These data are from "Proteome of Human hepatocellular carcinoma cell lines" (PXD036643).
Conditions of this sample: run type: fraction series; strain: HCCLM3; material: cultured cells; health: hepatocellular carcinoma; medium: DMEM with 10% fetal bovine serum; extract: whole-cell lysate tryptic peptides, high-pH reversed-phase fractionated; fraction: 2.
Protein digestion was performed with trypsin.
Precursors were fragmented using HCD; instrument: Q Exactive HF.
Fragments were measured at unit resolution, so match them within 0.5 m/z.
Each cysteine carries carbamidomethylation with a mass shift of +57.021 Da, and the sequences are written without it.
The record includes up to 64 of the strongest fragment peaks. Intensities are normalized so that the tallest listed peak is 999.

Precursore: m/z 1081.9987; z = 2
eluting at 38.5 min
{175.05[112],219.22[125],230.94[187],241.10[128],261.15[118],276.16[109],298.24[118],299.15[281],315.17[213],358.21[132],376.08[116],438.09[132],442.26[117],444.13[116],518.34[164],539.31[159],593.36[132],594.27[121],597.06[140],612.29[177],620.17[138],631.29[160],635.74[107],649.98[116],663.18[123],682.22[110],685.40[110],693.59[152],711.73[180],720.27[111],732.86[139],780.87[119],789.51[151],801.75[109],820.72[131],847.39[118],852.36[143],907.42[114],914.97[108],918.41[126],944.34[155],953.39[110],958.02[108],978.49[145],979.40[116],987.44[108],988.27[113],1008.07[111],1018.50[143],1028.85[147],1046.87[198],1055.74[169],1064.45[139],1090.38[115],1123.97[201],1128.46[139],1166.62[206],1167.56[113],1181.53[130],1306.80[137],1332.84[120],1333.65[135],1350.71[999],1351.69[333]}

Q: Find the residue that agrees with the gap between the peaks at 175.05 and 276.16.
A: Gap of 101.11 observed, consistent with residue mass 101.05 for threonine (T).

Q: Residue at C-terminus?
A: Arginine, written R.

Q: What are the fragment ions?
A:
| m/z | ion |
|---|---|
| 175.05 | y1 +R |
| 276.16 | y2 +T |
| 907.42 | y9 |
| 978.49 | y10 +A |
| 1166.62 | y12 +TS |
| 1350.71 | y14 +PS |
| 444.13 | b4 |
| 685.40 | b6 +LQ |
| 1333.65 | y14-NH3 |
| 241.10 | b2-H2O |
| 298.24 | b3-H2O |
| 539.31 | b5-H2O |
| 979.40 | y10 isotope |
| 1351.69 | y14 isotope |

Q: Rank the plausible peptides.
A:
- EEGQLQQPSTSASEGGGLMTR (high)

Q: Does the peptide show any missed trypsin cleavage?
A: No, none.

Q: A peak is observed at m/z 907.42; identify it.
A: At m/z 907.42: y9, corresponding to the last 9 residues (SEGGGLMTR), charge 1+.